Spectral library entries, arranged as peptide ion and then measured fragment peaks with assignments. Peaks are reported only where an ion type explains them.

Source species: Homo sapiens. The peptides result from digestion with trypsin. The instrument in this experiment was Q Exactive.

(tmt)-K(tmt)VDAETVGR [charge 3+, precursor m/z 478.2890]
112.087 14 imm R-17
158.092 28 y1-17
175.119 53 y1
215.114 24 y2-17
230.170 74 cleaved tag
232.140 12 y2
314.182 10 y3-17
432.256 36 y4
559.433 32 a1
561.298 10 y5
587.428 23 b1
632.336 96 y6
747.363 23 y7
801.523 100 b3
846.431 24 y8
872.560 32 b4
973.607 37 a5
1001.603 89 b5
1074.655 25 a6
1084.641 24 b6-18
1102.651 34 b6
Match confidence: firm

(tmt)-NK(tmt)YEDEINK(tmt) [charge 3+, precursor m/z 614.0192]
136.076 5 imm Y
230.170 100 cleaved tag
316.218 6 a1
344.213 16 b1
351.239 6 b2^2+
376.276 13 y1
472.308 3 y2-18
490.320 14 y2
603.402 5 y3
619.328 6 b6^2+
673.477 14 a2
732.450 5 y4
765.404 4 K(tmt)YED internal
836.544 8 a3
1108.608 25 b5
Match confidence: firm

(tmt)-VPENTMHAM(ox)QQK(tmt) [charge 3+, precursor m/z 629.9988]
104.053 7 imm M
110.071 65 imm H
181.108 7 HA-28 internal
199.108 4 PE-28 internal
209.103 9 HA internal
227.103 9 PE internal
230.170 100 cleaved tag
301.244 31 a1
329.239 41 b1
341.145 9 PEN internal
376.276 16 y1
442.194 4 PENT internal
487.309 5 y2-17
504.336 11 y2
555.335 14 b3
615.366 6 y3-17
632.395 8 y3
641.383 4 a4
669.379 25 b4
715.433 17 y4-64
742.431 12 a5
752.416 5 b5-18
770.429 28 b5
786.471 12 y5-64
873.474 8 a6
901.471 18 b6
923.526 4 y6-64
Match confidence: good

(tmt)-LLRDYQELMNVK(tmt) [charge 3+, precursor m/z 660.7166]
136.076 16 imm Y
230.170 100 cleaved tag
343.254 17 b1
376.276 71 y1
456.338 26 b2
475.344 18 y2
589.388 24 y3
710.440 33 b4-17
720.427 23 y4
727.466 15 b4
1119.637 42 a7
1130.610 13 b7-17
1147.633 50 b7
1232.720 15 a8
1260.720 28 b8
1391.756 13 b9
1505.801 22 b10
Match confidence: firm

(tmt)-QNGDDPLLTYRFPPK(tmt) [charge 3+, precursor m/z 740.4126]
136.076 18 imm Y
183.148 10 PL-28 internal
211.144 11 PL internal
230.170 100 cleaved tag
330.234 16 a1
358.229 18 b1
376.276 53 y1
472.271 9 b2
473.328 32 y2
570.381 39 y3
644.320 24 b4
717.451 14 y4
742.321 9 b5-17
744.439 10 PLLTYR internal
759.347 75 b5
856.400 16 b6
941.493 8 a7
969.484 10 b7
1460.884 35 y10
Match confidence: firm

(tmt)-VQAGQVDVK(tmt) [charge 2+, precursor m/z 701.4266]
101.071 3 imm Q
230.170 100 cleaved tag
257.125 2 QAG internal
301.244 12 a1
329.239 13 b1
376.276 19 y1
429.301 2 a2
457.298 15 b2
475.345 16 y2
500.340 2 a3
528.336 6 b3
585.356 5 b4
590.371 5 y3
685.419 6 a5
689.439 3 y4
713.417 7 b5
874.523 3 y6
927.515 8 b7
Match confidence: firm